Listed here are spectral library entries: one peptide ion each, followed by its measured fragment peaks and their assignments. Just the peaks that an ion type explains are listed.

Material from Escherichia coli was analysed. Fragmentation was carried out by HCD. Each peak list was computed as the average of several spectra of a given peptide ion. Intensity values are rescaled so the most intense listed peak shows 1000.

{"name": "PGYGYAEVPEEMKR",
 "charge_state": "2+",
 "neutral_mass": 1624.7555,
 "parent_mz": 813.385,
 "peaks": {"136.074": [263, "immonium Y"],"155.079": [282, "b2"],"175.117": [271, "y1"],"318.141": [172, "b3"],"347.168": [79, "a4"],"375.160": [151, "b4"],"510.228": [354, "a5"],"538.221": [154, "b5"],"563.293": [82, "y4"],"581.264": [86, "a6"],"609.260": [130, "b6"],"738.306": [179, "b7"],"772.359": [80, "y6-NH3"],"789.384": [1000, "y6"],"804.375": [81, "parent-H2O²⁺"],"837.366": [119, "b8"],"888.448": [366, "y7"],"1017.489": [373, "y8"],"1088.529": [579, "y9"],"1251.589": [231, "y10"],"1308.606": [336, "y11"],"1528.686": [101, "y13"]}}
Confidence: 99%

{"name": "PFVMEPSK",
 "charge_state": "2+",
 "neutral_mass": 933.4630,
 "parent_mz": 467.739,
 "peaks": {"120.079": [335, "immonium F"],"129.100": [185, "y1-H2O"],"130.084": [141, "y1-NH3"],"147.111": [240, "y1"],"217.131": [816, "a2"],"234.145": [96, "y2"],"245.126": [424, "b2"],"261.090": [81, "ME internal"],"313.187": [105, "y3-H2O"],"331.194": [1000, "y3"],"344.194": [113, "b3"],"442.225": [138, "y4-H2O"],"460.241": [71, "y4"],"591.275": [227, "y5"],"690.341": [732, "y6"],"837.409": [608, "y7"]}}
Confidence: 99%